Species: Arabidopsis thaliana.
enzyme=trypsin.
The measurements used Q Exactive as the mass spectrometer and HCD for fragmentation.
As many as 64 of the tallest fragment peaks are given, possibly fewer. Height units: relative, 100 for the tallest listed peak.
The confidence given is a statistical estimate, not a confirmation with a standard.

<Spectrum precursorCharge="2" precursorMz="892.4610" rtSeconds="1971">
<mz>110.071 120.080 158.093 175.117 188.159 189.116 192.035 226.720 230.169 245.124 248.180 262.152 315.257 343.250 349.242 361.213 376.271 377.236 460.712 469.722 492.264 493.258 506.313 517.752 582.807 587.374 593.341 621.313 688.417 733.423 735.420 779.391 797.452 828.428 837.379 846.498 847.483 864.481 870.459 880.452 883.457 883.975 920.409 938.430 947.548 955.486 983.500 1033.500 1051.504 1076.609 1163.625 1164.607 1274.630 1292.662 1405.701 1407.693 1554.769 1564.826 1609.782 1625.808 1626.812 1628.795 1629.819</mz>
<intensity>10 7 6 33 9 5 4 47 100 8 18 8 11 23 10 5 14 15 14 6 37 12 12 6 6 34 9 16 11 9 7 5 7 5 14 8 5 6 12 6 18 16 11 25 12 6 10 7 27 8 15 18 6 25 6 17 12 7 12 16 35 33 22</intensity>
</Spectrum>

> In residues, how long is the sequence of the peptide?
Number of residues: 14.

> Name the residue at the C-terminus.
Arginine [R].

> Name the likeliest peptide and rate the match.
[+229.1629]-FDESETLLSTAVSR
Chance of being right: 99%

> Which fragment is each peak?
230.169  tag ion
492.264  b2
175.117  y1
1051.504  b7
1292.662  y12
938.430  b6
883.457  prec-H2O^2
1164.607  b8
1407.693  y13
883.975  prec-NH3^2
621.313  b3
377.236  b1
1163.625  y11
837.379  b5
947.548  y9
1609.782  b13
920.409  b6-H2O
349.242  a1
733.423  y7
262.152  y2
245.124  y2-NH3
1076.609  y10
846.498  y8
120.080  immonium F
1033.500  b7-H2O
1405.701  b11-H2O
1274.630  y12-H2O
158.093  y1-NH3
361.213  y3
Probably mixed in: [+229.1629]-LYSFGGELTPNK[+229.1629] (2+), giving y1 376.271, b2 506.313, y3 587.374, b3 593.341, y4 688.417, b7 983.500